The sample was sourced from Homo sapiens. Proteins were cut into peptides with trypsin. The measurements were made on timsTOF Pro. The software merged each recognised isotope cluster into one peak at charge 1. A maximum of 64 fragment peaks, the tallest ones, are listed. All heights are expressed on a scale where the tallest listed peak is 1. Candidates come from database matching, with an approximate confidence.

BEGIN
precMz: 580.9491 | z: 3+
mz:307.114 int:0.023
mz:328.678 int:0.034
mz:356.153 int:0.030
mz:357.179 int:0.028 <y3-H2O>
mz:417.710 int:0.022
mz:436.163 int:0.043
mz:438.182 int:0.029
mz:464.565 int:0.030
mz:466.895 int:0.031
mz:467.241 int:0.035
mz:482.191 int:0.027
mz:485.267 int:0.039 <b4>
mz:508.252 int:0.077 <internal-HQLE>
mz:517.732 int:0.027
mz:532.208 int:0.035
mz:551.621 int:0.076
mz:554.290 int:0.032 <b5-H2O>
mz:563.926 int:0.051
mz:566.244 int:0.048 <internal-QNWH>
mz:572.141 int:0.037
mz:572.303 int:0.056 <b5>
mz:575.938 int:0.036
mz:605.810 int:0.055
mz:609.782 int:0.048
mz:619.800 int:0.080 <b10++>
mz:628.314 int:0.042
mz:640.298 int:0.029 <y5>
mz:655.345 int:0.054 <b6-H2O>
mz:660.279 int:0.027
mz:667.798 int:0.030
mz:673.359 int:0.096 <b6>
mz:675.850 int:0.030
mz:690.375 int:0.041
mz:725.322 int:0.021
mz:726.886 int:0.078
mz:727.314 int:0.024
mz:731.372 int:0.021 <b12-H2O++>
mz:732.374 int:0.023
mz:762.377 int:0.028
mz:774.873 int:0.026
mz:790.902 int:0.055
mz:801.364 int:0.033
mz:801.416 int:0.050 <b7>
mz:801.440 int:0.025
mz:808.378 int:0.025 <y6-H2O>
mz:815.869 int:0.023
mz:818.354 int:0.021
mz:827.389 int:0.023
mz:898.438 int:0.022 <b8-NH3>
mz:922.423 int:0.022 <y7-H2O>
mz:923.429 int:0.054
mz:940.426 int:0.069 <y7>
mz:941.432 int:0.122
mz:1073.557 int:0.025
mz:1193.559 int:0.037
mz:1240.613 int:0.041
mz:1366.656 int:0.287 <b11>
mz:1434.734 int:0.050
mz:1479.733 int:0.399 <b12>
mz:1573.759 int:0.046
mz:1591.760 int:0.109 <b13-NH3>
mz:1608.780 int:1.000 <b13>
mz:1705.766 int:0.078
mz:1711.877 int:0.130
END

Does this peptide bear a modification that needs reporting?
No, none to report.

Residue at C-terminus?
Asparagine [N].

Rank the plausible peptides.
KINESTQNWHQLEN [very strong]